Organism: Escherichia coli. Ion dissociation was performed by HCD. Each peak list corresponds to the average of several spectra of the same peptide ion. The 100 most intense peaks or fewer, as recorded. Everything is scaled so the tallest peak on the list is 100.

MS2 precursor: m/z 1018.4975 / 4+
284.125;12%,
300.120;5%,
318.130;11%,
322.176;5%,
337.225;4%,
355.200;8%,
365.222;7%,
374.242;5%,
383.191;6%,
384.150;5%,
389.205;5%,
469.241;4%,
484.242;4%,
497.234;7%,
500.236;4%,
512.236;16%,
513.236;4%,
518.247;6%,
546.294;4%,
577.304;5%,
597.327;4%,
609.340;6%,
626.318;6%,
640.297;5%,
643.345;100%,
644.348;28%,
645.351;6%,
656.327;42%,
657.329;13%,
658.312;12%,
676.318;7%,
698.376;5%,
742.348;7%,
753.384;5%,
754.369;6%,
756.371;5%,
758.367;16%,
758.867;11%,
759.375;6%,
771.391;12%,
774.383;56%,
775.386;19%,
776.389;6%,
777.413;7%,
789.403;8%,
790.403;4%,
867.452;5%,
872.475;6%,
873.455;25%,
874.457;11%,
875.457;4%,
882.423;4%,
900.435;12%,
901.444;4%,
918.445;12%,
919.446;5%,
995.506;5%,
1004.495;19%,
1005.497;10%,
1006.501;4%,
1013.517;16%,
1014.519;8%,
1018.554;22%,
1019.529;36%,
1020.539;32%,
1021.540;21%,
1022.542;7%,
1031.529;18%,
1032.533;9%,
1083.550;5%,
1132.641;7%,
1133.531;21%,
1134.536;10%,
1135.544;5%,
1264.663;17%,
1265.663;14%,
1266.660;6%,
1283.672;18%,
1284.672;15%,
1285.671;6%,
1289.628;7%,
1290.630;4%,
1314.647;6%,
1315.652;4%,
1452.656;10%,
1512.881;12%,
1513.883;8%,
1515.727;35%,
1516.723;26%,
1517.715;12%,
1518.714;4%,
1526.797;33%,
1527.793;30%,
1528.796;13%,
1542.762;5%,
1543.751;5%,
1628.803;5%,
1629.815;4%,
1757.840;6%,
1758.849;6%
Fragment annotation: 300.120 [b3-H2O], 318.130 [b3], 500.236 [b5-H2O], 518.247 [b5], 658.312 [b7-H2O], 676.318 [b7], 771.391 [b8-H2O], 789.403 [b8], 790.403 [b8 iso1], 900.435 [b9-H2O], 901.444 [b9-H2O iso1], 918.445 [b9], 919.446 [b9 iso1], 1013.517 [b10-H2O], 1014.519 [b10-H2O iso1], 1031.529 [b10], 1032.533 [b10 iso1], 1314.647 [b13], 1315.652 [b13 iso1], 1542.762 [b15], 1543.751 [b15 iso1]
Shortlist: {"TTDVTGTIELPEGVEMVM(+15.99)PGDNIKMVVTLIHPIAM(+15.99)DDG": "very weak, 20%", "TTDVTGTIELPEGVEMVM(+15.99)PGDNIKM(+15.99)VVTLIHPIAMDDG": "very weak, 15%", "TTDVTGTIELPEGVEM(+15.99)VM(+15.99)PGDNIKMVVTLIHPIAMDDG": "very weak, 15%", "TTDVTGTIELPEGVEMVMPGDNIKM(+15.99)VVTLIHPIAM(+15.99)DDG": "very weak, 15%"}